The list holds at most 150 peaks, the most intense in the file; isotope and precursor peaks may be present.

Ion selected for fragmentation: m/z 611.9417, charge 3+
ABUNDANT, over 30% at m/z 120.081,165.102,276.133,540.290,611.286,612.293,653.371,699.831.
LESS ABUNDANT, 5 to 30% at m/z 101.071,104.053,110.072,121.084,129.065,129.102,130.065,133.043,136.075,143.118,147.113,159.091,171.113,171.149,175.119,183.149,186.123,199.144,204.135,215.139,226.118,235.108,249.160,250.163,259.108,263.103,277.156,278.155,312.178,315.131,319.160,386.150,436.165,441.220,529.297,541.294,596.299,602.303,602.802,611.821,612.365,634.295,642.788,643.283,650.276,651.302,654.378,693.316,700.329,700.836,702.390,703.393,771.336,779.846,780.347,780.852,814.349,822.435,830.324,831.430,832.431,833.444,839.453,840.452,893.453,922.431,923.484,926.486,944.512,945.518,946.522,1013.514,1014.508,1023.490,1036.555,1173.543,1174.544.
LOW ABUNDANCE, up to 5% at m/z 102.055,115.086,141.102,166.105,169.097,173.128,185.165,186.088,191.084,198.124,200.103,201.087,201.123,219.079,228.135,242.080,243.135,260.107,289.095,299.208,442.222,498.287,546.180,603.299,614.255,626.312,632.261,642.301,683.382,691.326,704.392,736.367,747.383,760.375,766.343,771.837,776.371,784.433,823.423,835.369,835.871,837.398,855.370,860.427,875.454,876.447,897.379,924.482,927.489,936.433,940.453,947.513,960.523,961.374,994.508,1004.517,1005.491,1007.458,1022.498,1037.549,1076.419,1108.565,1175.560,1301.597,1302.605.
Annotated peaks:
101.071,immonium Q
102.055,immonium E
110.072,immonium H
120.081,immonium F
121.084,immonium F iso1
133.043,immonium C(cam)
159.091,immonium W
175.119,y1
198.124,PQ-CO internal
226.118,PQ internal
259.108,b2-NH3
276.133,b2
289.095,QC(cam) internal
312.178,y2
386.150,QC(cam)P internal
436.165,b3
441.220,y3
442.222,y3 iso1
540.290,y4
541.294,y4 iso1
546.180,C(cam)PQC(cam) internal
642.301,y10-H2O 2+
642.788,y10-NH3 2+
643.283,y10-NH3 2+ iso1
651.302,y10 2+
653.371,y5
654.378,y5 iso1
699.831,y11 2+
700.329,y11 2+ iso1
700.836,y11 2+ iso2
771.336,y12-NH3 2+
771.837,y12-NH3 2+ iso1
779.846,y12 2+
780.347,y12 2+ iso1
780.852,y12 2+ iso2
835.369,y13-NH3 2+
835.871,y13-NH3 2+ iso1
839.453,y6
840.452,y6 iso1
926.486,y7
927.489,y7 iso1
1013.514,y8
1173.543,y9
1174.544,y9 iso1
1301.597,y10
1302.605,y10 iso1
Top hit: FQC(cam)PQC(cam)SSWLVEHR
Certainty: 99%
Chemical formula: C79H116N24O23S2
Theoretical neutral mass: 1832.8087 Da
Precursor mass error: -2.9 ppm
Precursor neutral mass: 1832.803 Da
Stretches of unproven order: F1-Q2

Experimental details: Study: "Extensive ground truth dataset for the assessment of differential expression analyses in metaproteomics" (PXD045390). Enzyme: trypsin. MS instrument: Orbitrap Exploris 480 | fragmentation: HCD.